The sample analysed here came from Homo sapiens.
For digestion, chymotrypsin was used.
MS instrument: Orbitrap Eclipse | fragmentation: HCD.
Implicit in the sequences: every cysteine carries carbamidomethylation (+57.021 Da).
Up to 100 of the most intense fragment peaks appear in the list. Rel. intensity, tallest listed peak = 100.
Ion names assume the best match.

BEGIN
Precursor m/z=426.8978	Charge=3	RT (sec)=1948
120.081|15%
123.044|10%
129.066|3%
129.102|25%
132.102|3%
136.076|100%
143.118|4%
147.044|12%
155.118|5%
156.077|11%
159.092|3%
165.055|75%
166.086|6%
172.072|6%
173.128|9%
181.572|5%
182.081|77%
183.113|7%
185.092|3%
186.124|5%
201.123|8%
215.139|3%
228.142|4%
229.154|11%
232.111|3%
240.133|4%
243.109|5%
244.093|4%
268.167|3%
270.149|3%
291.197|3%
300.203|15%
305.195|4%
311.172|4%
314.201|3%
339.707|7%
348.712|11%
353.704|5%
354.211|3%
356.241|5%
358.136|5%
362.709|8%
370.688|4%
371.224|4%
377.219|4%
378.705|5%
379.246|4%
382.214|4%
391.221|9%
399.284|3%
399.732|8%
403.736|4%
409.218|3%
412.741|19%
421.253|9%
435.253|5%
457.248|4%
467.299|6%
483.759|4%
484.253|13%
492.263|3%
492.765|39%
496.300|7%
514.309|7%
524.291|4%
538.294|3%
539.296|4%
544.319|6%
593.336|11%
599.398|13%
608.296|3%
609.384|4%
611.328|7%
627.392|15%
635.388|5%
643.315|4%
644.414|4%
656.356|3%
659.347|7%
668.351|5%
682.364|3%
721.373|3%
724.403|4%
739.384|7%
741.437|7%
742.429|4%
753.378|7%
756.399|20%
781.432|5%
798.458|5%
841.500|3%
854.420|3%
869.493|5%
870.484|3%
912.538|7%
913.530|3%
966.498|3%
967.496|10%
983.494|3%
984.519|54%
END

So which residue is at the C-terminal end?
Residue: tyrosine (Y).

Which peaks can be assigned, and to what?
* 129.066 = internal GA
* 136.076 = immonium Y
* 172.072 = internal NG
* 173.128 = internal SL-CO
* 182.081 = y1
* 183.113 = internal SL-H2O
* 201.123 = internal SL
* 243.109 = internal NGA
* 244.093 = internal GAD
* 305.195 = b6-H2O^2
* 314.201 = b6^2
* 356.241 = b3
* 358.136 = internal NGAD
* 362.709 = b7-NH3^2
* 371.224 = b7^2
* 391.221 = b8-NH3^2
* 399.732 = b8^2
* 435.253 = b9^2
* 483.759 = b10-H2O^2
* 484.253 = b10-NH3^2
* 492.765 = b10^2
* 496.300 = b5-H2O
* 514.309 = b5
* 599.398 = a6
* 609.384 = b6-H2O
* 627.392 = b6
* 724.403 = b7-NH3
* 741.437 = b7
* 781.432 = b8-NH3
* 798.458 = b8
* 841.500 = a9
* 869.493 = b9
* 967.496 = b10-NH3
* 984.519 = b10

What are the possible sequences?
RAKASLNGADIY (prob. 99%)

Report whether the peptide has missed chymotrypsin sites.
After L6; 1 in total.